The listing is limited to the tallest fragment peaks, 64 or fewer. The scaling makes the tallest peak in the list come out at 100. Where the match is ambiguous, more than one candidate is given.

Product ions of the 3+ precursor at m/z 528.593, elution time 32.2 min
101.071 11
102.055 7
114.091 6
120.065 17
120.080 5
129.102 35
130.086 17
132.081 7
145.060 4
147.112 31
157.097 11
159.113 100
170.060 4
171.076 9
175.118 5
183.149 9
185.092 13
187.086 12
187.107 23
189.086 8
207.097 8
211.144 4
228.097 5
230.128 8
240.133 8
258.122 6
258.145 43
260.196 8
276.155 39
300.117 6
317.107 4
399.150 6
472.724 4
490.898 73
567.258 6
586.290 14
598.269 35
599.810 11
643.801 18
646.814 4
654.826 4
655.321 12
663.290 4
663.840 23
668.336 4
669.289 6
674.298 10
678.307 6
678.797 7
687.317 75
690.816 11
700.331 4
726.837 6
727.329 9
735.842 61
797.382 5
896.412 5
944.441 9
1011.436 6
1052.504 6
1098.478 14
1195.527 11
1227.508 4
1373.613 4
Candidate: IPSDNLNRPGEDEK - 0.99
Chemical formula: C65H106N20O26
Intensity explained: 54%
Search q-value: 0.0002
Taxon: Marchantia polymorpha
Order taken from the database: N5-L6, N7-R8, P9-D12
Fragment matches: 147.11 (y1); 276.16 (y2); 674.30 (y6); 944.44 (y8); 472.72 (y8++); 586.29 (y10++); 643.80 (y11++); 687.32 (y12++); 735.84 (y13++); 490.90 (y13+++); 211.14 (b2); 129.10 (y1-H2O); 130.09 (y1-NH3); 258.15 (y2-H2O); 678.31 (y12-H2O++); 678.80 (y12-NH3++); 726.84 (y13-H2O++); 727.33 (y13-NH3++); 183.15 (a2); 157.10 (int(PS-CO)); 185.09 (int(PS)); 300.12 (int(PSD)); 317.11 (int(SDN)); 399.15 (int(PGED)); 102.06 (imm. E)

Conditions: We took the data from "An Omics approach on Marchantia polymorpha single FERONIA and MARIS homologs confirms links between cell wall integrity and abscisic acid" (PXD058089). The sample was obtained from Marchantia polymorpha. Recorded for this sample: run type: fraction series; material: thallus with rhizoids; pooled conditions: Tak-1, Tak-2, Mpfer-1, Mpmri-1; extract: strong cation exchange fractionation; fraction: SCX fraction 7. Proteolysis was carried out with trypsin. Acquisition details: instrument Q Exactive Plus, fragmentation HCD.